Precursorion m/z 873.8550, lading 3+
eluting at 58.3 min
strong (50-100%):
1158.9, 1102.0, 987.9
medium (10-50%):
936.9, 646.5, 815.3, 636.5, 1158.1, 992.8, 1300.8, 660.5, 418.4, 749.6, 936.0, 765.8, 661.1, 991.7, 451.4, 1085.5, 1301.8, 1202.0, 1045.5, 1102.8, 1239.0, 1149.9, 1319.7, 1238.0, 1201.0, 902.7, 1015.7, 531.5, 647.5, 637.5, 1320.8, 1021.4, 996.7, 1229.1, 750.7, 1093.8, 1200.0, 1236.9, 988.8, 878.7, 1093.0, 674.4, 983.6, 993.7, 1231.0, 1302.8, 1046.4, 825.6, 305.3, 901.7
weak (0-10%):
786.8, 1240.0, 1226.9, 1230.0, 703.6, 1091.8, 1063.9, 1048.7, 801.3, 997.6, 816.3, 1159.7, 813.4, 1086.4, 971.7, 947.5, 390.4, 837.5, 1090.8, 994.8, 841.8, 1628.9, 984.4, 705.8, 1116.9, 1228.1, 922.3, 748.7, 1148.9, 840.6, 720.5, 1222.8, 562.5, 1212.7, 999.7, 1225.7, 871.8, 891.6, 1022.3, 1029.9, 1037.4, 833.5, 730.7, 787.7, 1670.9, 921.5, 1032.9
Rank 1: (itraq8)-IIDTSLTRDPLVIELGQK(itraq8)
Assignment confidence: 0.99
Modifications: an iTRAQ 8-plex tag on the N-terminus and an iTRAQ 8-plex tag on K18
Chemical formula: C103[13C]14H203N29[15N]2O35
Theoretical neutral mass: 2618.5468 Da
Error: -1.4 ppm
Backbone bonds with an ion: 13 of 17
Source protein: peptidylprolyl isomerase (Fkbp11, A6KCA2)
Protein positions: 73-90
Labelled peaks: {"390.4": "a1+", "418.4": "b1+", "451.4": "y1+", "531.5": "b2+", "562.5": "y2-NH3+", "636.5": "y3+", "637.5": "y3+ M+1", "646.5": "b3+", "647.5": "b3+ M+1", "660.5": "b9++", "749.6": "y4+", "750.7": "y4+ M+1", "765.8": "b11++", "786.8": "y11++", "815.3": "b12++", "837.5": "y12++", "871.8": "b13++", "878.7": "y5+", "936.0": "b14++", "987.9": "y15++", "991.7": "y6+", "992.8": "b15++", "1021.4": "b16++", "1045.5": "y16++", "1048.7": "b7+", "1085.5": "b17++", "1090.8": "y7+", "1102.0": "y17++", "1300.8": "y9+", "1301.8": "y9+ M+1", "1319.7": "b9+", "1320.8": "b9+ M+1", "1628.9": "b12+"}

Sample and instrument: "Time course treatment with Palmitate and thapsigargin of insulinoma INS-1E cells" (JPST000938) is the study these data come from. organism=Rattus rattus. Sample conditions: material: INS-1E insulinoma cells; strain: INS-1E. Peptides were generated by digestion with trypsin. For these measurements the instrument was LTQ Orbitrap Velos and fragmentation was done by CID. Fragments were measured at unit resolution, so match them within 0.5 m/z.